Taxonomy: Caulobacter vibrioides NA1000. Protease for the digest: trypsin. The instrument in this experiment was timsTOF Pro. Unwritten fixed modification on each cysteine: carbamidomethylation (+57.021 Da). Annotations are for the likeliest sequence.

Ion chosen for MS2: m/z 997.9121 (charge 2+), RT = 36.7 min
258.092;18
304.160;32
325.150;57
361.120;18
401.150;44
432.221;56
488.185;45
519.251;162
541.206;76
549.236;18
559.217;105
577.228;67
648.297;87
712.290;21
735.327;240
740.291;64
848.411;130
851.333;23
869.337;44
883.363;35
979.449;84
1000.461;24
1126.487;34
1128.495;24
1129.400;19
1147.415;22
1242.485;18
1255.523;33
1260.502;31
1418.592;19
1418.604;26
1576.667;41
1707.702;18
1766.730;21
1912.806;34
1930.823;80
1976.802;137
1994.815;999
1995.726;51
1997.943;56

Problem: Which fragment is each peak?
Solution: 304.160 -> y2 +ER, 432.221 -> y3 +Q, 519.251 -> y4 +S, 648.297 -> y5 +E, 735.327 -> y6 +S, 848.411 -> y7 +L, 979.449 -> y8 +M, 1126.487 -> y9 +M(ox), 1255.523 -> y10 +E, 1418.592 -> y11 +Y, 1576.667 -> y13 +SA, 1707.702 -> y14 +M, 577.228 -> b6, 740.291 -> b7 +Y, 869.337 -> b8 +E, 1147.415 -> b10 +M(ox)M, 1260.502 -> b11 +L, 401.150 -> b4-H2O, 488.185 -> b5-H2O, 559.217 -> b6-H2O, 851.333 -> b8-H2O, 1129.400 -> b10-H2O, 1242.485 -> b11-H2O, 549.236 -> a6, 1994.815 -> prec

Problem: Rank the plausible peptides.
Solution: ETGMSAYEM(ox)MLSESQER, probability 98%

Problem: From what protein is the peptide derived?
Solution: Phosphoribosylformylglycinamidine synthase subunit PurL (purL, Q9A5F0), residues 303 to 319.

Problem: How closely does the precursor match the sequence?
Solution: The theoretical m/z is 997.9106, which gives an error of +1.5 ppm.

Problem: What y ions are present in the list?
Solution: y2, y3, y4, y5, y6, y7, y8, y9, y10, y11, y13 and y14.

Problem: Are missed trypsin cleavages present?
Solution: The peptide contains none.